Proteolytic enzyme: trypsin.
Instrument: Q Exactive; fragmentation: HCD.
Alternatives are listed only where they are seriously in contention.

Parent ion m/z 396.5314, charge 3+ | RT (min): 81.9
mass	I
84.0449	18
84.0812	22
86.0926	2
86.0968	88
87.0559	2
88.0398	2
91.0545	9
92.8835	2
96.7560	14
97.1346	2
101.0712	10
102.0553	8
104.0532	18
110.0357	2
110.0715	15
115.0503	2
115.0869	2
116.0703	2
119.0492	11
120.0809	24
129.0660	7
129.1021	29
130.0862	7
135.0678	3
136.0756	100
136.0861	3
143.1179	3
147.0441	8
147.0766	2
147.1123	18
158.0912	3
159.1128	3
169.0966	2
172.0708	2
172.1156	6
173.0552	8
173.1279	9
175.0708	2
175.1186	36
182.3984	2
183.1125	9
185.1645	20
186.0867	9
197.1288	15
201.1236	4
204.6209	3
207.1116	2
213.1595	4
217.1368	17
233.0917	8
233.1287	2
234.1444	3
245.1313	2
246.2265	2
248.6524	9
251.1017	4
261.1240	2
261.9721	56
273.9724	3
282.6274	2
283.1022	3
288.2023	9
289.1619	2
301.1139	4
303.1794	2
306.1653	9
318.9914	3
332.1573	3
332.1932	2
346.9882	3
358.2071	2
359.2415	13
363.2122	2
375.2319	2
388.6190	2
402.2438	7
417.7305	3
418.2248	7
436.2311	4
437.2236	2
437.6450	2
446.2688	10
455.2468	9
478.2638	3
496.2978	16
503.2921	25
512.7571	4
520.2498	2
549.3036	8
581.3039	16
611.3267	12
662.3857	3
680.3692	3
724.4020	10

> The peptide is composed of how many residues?
Residue count: 10.

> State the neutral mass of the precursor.
1186.572 Da, obtained as 3 × (m/z − 1.00728).

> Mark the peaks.
175.1186 → y1
288.2023 → y2
359.2415 → y3
496.2978 → y4
248.6524 → y4^2+
611.3267 → y5
306.1653 → y5^2+
724.4020 → y6
455.2468 → y8^2+
512.7571 → y9^2+
158.0912 → y1-17
417.7305 → y7-18^2+
418.2248 → y7-17^2+
251.1017 → a2
301.1139 → int DGQ
84.0449 → immonium Q-17
86.0968 → immonium L/I
88.0398 → immonium D
101.0712 → immonium Q
110.0715 → immonium H
136.0756 → immonium Y

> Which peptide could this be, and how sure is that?
#1 YDGQLDHALR (99%)